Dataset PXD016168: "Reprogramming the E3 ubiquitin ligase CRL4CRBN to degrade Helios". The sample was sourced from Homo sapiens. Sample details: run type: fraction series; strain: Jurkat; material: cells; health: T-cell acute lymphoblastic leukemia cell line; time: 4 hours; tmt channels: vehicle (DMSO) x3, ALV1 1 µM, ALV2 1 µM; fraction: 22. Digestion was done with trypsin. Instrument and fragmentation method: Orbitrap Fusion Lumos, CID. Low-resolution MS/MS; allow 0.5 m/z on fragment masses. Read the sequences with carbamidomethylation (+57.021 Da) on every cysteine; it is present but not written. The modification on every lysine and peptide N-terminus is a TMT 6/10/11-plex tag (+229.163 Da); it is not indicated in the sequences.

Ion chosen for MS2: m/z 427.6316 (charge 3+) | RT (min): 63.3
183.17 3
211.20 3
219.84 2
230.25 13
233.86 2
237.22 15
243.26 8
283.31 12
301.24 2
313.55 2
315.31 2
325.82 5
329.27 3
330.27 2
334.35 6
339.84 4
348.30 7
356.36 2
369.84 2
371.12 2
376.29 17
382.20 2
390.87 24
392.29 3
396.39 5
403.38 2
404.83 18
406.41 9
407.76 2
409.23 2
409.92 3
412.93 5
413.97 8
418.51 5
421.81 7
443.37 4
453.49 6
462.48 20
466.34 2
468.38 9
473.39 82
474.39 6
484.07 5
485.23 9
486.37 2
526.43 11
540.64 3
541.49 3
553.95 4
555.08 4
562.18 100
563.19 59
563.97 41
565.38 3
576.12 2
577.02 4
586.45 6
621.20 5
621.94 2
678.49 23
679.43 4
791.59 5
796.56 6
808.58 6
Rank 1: VRPLLPK [confident]
Molecular formula: C55[13C]8H111N13[15N]2O12 | Precursor error: -1.2 ppm | Explained intensity: 33% | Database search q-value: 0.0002 | Observed mass: 1279.873 Da
Identified fragments: 376.29 y1 +K; 473.39 y2 +P; 237.22 y2^2; 586.45 y3 +L; 796.56 y5 +PL; 329.27 b1 +V; 485.23 b2 +R; 348.30 b4^2 +PL; 808.58 b5 +L; 404.83 b5^2; 565.38 b3-NH3; 678.49 b4-NH3; 468.38 b2-NH3 or y6-NH3^2; 474.39 y2+i; 486.37 b2+i; 679.43 b4-NH3+i